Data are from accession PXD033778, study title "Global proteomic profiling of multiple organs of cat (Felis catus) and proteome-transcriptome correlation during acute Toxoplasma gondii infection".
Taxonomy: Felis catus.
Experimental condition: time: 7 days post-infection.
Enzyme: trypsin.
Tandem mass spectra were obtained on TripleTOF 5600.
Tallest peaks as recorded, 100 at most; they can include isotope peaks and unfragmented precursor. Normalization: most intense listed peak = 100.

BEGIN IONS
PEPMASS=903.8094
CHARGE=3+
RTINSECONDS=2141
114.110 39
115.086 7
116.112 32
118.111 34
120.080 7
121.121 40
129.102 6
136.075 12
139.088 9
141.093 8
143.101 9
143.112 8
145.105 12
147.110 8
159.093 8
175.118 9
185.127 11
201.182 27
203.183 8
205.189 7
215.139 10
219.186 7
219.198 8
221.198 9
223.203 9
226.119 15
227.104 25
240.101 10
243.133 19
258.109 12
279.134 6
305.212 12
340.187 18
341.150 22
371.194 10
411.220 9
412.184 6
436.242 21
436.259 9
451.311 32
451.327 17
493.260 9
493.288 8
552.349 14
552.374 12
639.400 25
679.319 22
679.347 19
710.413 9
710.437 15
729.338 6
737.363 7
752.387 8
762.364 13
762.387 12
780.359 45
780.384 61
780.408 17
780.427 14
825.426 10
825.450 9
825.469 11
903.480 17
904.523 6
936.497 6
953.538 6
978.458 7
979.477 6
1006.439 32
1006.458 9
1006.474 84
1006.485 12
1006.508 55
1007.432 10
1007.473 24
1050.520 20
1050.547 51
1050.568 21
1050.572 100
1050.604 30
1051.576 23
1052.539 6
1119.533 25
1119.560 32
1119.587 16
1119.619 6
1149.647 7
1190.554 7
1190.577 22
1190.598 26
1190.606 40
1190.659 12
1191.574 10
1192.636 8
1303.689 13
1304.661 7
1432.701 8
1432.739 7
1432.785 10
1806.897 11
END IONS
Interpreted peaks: {"451.311": "y1", "552.374": "y2", "639.400": "y3", "710.437": "y4", "825.469": "y5", "953.538": "y6", "1050.572": "y7", "1149.647": "y8", "436.259": "b1", "679.347": "b4", "780.384": "b5", "1006.485": "b7", "1119.560": "b8", "1190.606": "b9", "1303.689": "b10", "1432.739": "b11", "936.497": "y6-NH3", "762.387": "b5-H2O", "340.187": "int PEL", "371.194": "int LEQ", "412.184": "int PQDA", "305.212": "intact tag", "114.110": "reporter ion", "116.112": "reporter ion", "118.111": "reporter ion", "121.121": "reporter ion", "1051.576": "y7 M+1"}
Best hit: [+304.2054]-MGGETPELALEQVPQDASTK[+304.2054] (0.99)
Backbone bonds with an ion: 16 of 19
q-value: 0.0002
Residues the ladder does not order: G2-E4, P6-E7